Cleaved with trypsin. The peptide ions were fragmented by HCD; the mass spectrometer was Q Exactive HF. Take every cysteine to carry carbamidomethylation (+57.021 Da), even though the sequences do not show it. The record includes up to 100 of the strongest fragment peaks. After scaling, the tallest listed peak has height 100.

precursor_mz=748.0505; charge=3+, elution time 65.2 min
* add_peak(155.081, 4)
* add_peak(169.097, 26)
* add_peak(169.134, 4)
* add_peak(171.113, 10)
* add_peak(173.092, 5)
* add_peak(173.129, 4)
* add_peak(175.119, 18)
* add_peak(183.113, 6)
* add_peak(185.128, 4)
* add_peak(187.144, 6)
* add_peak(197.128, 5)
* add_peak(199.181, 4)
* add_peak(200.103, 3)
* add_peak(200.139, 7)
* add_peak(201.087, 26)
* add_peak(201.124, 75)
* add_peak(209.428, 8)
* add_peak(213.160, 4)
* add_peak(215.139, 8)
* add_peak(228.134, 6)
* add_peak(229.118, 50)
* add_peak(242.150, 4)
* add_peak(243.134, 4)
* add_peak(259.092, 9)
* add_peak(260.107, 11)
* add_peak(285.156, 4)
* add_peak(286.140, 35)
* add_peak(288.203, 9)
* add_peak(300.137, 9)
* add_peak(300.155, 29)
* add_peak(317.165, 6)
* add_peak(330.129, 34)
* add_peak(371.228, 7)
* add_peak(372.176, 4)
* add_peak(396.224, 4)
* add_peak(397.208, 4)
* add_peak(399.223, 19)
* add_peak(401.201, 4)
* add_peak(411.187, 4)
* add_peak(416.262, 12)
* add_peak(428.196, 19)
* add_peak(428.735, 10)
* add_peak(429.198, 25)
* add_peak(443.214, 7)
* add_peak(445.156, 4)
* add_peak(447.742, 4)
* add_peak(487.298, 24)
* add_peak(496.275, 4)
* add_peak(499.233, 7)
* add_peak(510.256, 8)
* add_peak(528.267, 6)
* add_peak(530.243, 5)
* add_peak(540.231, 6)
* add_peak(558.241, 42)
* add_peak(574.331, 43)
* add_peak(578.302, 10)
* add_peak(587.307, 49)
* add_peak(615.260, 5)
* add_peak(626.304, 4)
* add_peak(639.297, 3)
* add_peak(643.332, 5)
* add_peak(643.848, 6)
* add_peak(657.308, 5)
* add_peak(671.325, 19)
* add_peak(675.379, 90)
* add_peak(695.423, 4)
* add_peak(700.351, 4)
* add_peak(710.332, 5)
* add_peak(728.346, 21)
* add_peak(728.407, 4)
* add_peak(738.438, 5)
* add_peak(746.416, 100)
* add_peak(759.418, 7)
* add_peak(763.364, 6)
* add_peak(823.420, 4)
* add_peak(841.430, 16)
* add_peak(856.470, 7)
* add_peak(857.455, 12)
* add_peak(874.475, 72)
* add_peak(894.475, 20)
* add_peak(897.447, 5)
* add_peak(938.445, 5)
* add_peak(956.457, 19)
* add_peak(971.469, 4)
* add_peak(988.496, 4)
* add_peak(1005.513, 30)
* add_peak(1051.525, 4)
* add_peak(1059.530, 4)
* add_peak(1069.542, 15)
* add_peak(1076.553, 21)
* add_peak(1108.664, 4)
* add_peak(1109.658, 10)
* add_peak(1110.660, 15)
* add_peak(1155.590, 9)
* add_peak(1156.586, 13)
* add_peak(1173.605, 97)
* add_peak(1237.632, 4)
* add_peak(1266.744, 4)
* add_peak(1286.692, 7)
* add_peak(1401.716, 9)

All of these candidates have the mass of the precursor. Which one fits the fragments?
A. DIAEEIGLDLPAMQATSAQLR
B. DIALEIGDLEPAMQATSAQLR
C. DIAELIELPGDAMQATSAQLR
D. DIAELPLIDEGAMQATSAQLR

DIAEEIGLDLPAMQATSAQLR, labeled A. Match counts for b and y ions: 25 for A, 16 for B, 14 for C and 14 for D.

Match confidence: 99%
Peaks accounted for: internal AT-H2O at 155.081, internal PA at 169.097, internal IG at 171.113, internal AT at 173.092, y1 at 175.119, internal IA at 185.128, internal QA at 200.103, internal AE at 201.087, a2 at 201.124, internal EI-CO at 215.139, b2 at 229.118, internal QL at 242.150, internal EI at 243.134, internal EE at 259.092, internal MQ at 260.107, internal GLD at 286.140, y2 at 288.203, internal PAM at 300.137, b3 at 300.155, internal AEE at 330.129, internal EEI at 372.176, internal DLPA at 397.208, internal IGLD at 399.223, a4 at 401.201, b4-H2O at 411.187, y3 at 416.262, internal PAMQ at 428.196, y8-H2O²⁺ at 428.735, b4 at 429.198, internal IAEE at 443.214, y4 at 487.298, internal PAMQA at 499.233, a5 at 530.243, b5-H2O at 540.231, b5 at 558.241, y5 at 574.331, y11-H2O²⁺ at 578.302, y11²⁺ at 587.307, a6 at 643.332, y12²⁺ at 643.848, b6 at 671.325, y6 at 675.379, a7 at 700.351, b7-H2O at 710.332, b7 at 728.346, y7-H2O at 728.407, y7 at 746.416, b8-H2O at 823.420, b8 at 841.430, y8-H2O at 856.470, y8-NH3 at 857.455, y8 at 874.475, b9-H2O at 938.445, b9 at 956.457, y9-NH3 at 988.496, y9 at 1005.513, b10-H2O at 1051.525, y10-NH3 at 1059.530, b10 at 1069.542, y10 at 1076.553, y11-H2O at 1155.590, y11-NH3 at 1156.586, y11 at 1173.605, b12 at 1237.632, y12 at 1286.692, y13 at 1401.716